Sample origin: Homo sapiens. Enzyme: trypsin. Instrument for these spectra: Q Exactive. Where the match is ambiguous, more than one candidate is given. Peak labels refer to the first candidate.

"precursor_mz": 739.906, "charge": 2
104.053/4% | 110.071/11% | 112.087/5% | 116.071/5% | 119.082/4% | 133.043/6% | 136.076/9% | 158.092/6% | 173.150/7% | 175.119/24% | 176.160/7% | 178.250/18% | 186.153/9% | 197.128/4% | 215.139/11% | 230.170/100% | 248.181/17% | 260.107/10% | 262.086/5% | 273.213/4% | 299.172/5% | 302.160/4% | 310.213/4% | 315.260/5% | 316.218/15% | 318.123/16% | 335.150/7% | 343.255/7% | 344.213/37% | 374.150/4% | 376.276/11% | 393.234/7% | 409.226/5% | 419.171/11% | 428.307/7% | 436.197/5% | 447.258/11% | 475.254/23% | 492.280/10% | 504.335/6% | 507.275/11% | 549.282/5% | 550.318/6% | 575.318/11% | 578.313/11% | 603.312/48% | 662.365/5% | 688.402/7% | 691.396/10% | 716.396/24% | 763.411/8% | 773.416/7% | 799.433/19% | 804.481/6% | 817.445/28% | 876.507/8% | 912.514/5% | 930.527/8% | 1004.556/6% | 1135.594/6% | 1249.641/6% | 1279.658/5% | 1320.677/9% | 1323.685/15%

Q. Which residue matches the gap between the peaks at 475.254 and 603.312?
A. The match is glutamine (Q): gap 128.058, residue mass 128.059.

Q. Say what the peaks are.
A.
y1 +R: 175.119
y2 +C(+57.02): 335.150
y3 +T: 436.197
y4 +L: 549.282
y5 +I: 662.365
y6 +T: 763.411
y8 +QI: 1004.556
y9 +M: 1135.594
b1 +(+229.16)-N: 344.213
b2 +M: 475.254
b3 +Q: 603.312
b4 +I: 716.396
b5 +T: 817.445
b6 +I: 930.527
y1-NH3: 158.092
y2-NH3: 318.123
y3-NH3: 419.171
b5-H2O: 799.433
b6-H2O: 912.514
a1: 316.218
a2: 447.258
a3: 575.318
a4: 688.402
int IT-H2O: 197.128
int IT: 215.139
int MQ: 260.107
int TC(+57.02): 262.086
Imm-M: 104.053
Imm-R-NH3: 112.087
Imm-C(cam): 133.043
intact tag: 230.170

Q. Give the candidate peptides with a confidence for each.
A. (+229.16)-NMQITILTC(+57.02)R
Probability: 99%

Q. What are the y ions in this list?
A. y1, y2, y3, y4, y5, y6, y8 and y9.

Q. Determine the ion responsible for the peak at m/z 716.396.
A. The annotation at m/z 716.396 is b4, which stands for the first 4 residues (NMQI), charge 1+.

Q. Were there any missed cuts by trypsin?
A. No site was missed.